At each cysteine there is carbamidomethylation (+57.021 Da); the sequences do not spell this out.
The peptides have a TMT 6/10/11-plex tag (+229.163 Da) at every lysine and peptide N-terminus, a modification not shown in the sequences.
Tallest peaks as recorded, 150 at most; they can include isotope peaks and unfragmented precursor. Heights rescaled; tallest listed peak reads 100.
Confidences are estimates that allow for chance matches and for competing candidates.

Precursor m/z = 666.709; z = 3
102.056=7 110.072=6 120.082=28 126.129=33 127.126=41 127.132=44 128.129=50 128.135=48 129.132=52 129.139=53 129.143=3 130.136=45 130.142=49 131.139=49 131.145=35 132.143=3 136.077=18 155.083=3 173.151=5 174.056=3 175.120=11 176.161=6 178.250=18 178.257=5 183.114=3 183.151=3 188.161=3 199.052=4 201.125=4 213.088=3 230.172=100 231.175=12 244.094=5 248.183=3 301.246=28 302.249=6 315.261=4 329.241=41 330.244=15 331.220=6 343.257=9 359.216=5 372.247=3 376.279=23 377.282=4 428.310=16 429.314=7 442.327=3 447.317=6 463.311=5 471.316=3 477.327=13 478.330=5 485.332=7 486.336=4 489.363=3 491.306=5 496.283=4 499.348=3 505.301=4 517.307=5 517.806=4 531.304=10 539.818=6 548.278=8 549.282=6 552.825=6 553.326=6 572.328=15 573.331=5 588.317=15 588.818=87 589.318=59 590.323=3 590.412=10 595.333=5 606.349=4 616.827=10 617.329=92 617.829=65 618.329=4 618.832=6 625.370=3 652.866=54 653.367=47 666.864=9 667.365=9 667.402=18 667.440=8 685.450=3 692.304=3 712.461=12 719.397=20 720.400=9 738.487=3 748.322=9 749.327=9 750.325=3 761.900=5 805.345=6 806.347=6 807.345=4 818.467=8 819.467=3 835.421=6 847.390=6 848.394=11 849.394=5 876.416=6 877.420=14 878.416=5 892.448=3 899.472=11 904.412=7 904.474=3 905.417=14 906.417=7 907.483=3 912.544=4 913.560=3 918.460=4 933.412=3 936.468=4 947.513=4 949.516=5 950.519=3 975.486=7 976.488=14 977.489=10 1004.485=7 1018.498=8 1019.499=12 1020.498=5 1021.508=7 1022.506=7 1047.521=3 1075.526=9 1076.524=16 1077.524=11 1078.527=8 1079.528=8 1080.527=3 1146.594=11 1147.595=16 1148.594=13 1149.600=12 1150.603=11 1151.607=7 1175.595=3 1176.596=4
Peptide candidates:
- AAAEFVEADQFITK 90%
PTMs: only the fixed ones | Bond coverage: 8 of 13 | Protein: ABC transporter related (Dhaf_2848, B8FXF2) | Residues: 472-485 | Taxon: Desulfitobacterium hafniense | Observed mass: 1997.105 Da | Order not shown by the fragments: A1-A2, A3-E4, A8-F11
Ion assignments: 102.056 -> immonium E, 120.082 -> immonium F, 126.129 -> reporter ion, 127.126 -> reporter ion, 127.132 -> reporter ion, 128.129 -> reporter ion, 128.135 -> reporter ion, 129.132 -> reporter ion, 129.139 -> reporter ion, 129.143 -> reporter ion, 130.136 -> reporter ion, 130.142 -> reporter ion, 131.139 -> reporter ion, 131.145 -> reporter ion, 132.143 -> reporter ion+i, 230.172 -> cleaved tag, 231.175 -> cleaved tag+i, 372.247 -> b2, 376.279 -> y1, 377.282 -> y1+i, 477.327 -> y2, 478.330 -> y2+i, 517.307 -> y7-H2O^2, 517.806 -> y7-H2O^2+i, 572.328 -> b4, 573.331 -> b4+i, 590.412 -> y3, 719.397 -> b5, 720.400 -> b5+i, 818.467 -> b6, 819.467 -> b6+i, 947.513 -> b7
Further peaks fit a co-eluting peptide: FGATNDTIIEQSGIFR (3+), giving 175.120 -> y1, 505.301 -> b3, 606.349 -> b4, 835.421 -> b6, 936.468 -> b7, 949.516 -> y8

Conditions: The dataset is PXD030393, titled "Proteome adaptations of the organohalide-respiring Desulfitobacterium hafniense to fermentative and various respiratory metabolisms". The sample was obtained from Desulfitobacterium hafniense DCB-2. Recorded for this sample: strain: DCB-2; material: cells; extract: OFF-Gel peptide fraction; fraction: 01. Protease for the digest: trypsin. Mass spectrometer Orbitrap Fusion Lumos, fragmentation HCD.